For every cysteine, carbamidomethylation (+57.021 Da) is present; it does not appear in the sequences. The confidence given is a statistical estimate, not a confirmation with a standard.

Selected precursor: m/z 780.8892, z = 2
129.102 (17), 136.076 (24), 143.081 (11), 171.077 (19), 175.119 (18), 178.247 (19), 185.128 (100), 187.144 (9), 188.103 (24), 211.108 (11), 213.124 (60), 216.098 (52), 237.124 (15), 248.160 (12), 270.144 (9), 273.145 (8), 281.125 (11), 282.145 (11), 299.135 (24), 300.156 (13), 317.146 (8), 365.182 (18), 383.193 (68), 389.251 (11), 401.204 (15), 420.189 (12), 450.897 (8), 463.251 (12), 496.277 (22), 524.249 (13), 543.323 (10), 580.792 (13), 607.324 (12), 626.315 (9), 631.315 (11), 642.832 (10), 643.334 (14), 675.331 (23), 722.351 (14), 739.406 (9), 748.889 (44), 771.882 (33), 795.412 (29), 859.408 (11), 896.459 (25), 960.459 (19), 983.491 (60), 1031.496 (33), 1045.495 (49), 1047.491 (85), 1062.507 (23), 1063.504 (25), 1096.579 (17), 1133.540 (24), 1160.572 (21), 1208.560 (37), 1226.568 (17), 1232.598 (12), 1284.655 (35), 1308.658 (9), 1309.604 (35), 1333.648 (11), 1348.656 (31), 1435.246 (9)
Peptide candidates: {"[Delta:H(2)C(2)]-SVSTISTHDM[Oxidation]ATLR": "moderate"}
Precursor neutral mass: 1559.764 Da
Labelled peaks: {"185.13": "a2", "1047.49": "y9", "383.19": "b4-H2O", "983.49": "y9-CH4SO", "213.12": "b2", "748.89": "precursor-CH4SO(2+)", "1284.66": "y12-CH4SO", "771.88": "precursor-H2O(2+)", "1348.66": "y12", "795.41": "y7-CH4SO", "896.46": "y8-CH4SO", "496.28": "b5-H2O", "1160.57": "y10", "960.46": "y8", "175.12": "y1", "1096.58": "y10-CH4SO", "401.20": "b4", "722.35": "y6", "300.16": "b3", "524.25": "y9(2+)", "580.79": "y10(2+)", "607.32": "y5", "631.32": "y11(2+)", "859.41": "y7", "389.25": "y3", "282.15": "b3-H2O", "543.32": "y5-CH4SO"}

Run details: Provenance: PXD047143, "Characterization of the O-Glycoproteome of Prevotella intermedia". The sample was prepared from Prevotella intermedia ATCC 25611 = DSM 20706. Conditions of this sample: strain: ATCC 25611. The protease used was trypsin. Which instrument? Orbitrap Fusion Lumos.